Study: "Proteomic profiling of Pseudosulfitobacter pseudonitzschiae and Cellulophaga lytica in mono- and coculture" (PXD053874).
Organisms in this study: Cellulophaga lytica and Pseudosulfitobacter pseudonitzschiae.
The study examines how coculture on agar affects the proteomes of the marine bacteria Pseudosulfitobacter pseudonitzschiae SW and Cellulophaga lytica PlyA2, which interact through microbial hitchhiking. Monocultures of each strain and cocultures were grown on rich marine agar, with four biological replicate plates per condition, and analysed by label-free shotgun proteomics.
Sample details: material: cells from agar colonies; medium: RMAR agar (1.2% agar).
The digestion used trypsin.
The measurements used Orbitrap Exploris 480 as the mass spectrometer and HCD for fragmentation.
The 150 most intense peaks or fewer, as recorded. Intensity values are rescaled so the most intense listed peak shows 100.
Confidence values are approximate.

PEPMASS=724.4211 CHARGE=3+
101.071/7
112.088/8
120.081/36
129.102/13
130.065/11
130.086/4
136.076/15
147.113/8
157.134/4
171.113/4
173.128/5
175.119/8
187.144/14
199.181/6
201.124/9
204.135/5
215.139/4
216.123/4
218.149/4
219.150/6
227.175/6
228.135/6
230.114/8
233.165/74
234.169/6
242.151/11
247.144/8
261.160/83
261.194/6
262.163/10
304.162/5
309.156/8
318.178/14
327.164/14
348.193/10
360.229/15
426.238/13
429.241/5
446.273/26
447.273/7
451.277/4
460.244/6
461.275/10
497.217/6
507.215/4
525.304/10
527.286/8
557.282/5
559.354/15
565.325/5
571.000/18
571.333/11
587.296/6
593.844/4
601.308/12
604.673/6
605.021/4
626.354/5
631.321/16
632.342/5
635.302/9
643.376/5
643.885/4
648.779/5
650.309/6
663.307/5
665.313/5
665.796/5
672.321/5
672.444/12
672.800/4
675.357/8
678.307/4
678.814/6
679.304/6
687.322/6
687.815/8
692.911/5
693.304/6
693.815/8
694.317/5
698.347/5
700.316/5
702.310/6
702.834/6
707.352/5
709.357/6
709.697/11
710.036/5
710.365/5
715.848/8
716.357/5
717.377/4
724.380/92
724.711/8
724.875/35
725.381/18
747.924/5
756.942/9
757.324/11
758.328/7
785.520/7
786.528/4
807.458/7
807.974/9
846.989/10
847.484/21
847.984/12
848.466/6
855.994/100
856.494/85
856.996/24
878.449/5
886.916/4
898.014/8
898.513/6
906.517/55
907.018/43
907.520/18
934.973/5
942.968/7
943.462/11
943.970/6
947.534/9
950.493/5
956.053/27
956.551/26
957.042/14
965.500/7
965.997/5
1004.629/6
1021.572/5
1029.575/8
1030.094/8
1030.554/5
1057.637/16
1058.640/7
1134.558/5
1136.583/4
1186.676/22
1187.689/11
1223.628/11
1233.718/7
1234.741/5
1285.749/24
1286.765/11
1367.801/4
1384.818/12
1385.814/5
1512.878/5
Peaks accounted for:
101.07: imm Q
120.08: imm F
129.10: y1-H2O
130.09: y1-NH3
147.11: y1
173.13: int VT-CO
187.14: int TL-CO
199.18: int LL-CO
201.12: int VT
204.14: y2
215.14: int TL
219.15: int FV-CO
227.18: int LL
228.14: int QV
230.11: int TQ
233.17: a2
234.17: a2 iso1
247.14: int FV
261.16: b2
262.16: b2 iso1
309.16: int PTQ-H2O
318.18: y3
327.16: int PTQ
348.19: int FVT
360.23: b3
426.24: int PTQV
446.27: y4
447.27: y4 iso1
461.28: b4
525.30: int PTQVV
559.35: y5
593.84: y11++
643.38: y12++
672.44: y6
692.91: y13++
756.94: y14++
785.52: y7
786.53: y7 iso1
807.46: y15++
846.99: y16-H2O++
847.48: y16-NH3++
847.98: y16-NH3++ iso1
855.99: y16++
856.49: y16++ iso1
857.00: y16++ iso2
906.52: y17++
907.02: y17++ iso1
907.52: y17++ iso2
947.53: y18-NH3++
956.05: y18++
956.55: y18++ iso1
1029.58: y19++
1057.64: y10
1058.64: y10 iso1
1186.68: y11
1187.69: y11 iso1
1285.75: y12
1367.80: y13-NH3
1384.82: y13
1385.81: y13 iso1
1512.88: y14
Possible identities:
1. IFVTPTQVVENGTLLIKNGK (confidence 99%)
Elemental formula: C99H167N25O29
Explained intensity: 59%
Bond coverage: 17 of 19
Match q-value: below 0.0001
Taxon: Cellulophaga lytica